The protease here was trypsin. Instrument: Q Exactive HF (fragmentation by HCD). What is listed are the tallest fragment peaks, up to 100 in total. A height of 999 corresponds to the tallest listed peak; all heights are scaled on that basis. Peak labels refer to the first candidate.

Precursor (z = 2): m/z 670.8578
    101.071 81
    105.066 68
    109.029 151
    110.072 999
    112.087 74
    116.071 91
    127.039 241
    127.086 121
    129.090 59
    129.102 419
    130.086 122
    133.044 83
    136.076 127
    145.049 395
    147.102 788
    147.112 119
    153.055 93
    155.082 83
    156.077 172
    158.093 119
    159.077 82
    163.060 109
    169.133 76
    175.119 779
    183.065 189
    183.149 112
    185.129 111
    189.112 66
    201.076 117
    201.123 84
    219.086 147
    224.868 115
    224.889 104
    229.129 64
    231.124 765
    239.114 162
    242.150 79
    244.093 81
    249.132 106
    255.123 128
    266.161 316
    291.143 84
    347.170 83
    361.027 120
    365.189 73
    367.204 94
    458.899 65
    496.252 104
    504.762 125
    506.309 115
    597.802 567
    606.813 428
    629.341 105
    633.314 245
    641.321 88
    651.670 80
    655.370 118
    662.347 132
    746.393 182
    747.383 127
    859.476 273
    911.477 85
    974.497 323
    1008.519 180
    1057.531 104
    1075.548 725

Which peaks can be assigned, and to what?
| m/z | ion |
|---|---|
| 175.119 | y1 +R |
| 496.252 | y4 +SYA |
| 633.314 | y5 +H |
| 746.393 | y6 +L |
| 859.476 | y7 +L |
| 974.497 | y8 +D |
| 1075.548 | y9 +T |
| 606.813 | y10^2+ +H |
| 266.161 | b2 +KH |
| 367.204 | b3 +T |
| 158.093 | y1-NH3 |
| 229.129 | y2-NH3 |
| 365.189 | y6-NH3^2+ |
| 1057.531 | y9-H2O |
| 597.802 | y10-H2O^2+ |
| 249.132 | b2-NH3 |
| 662.347 | p-NH3^2+ |
| 239.114 | internal HT |
| 110.072 | H immonium |
| 112.087 | R-NH3 immonium |
| 136.076 | Y immonium |

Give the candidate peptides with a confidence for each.
1. KHTDLLHSYAR (near certain, 99%)

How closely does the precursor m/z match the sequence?
That is an error of +1.0 ppm, since the calculated m/z is 670.8571.

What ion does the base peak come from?
Identity of m/z 110.072: H immonium - the immonium ion of histidine.

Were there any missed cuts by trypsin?
Yes, 1; the enzyme did not cut after K1.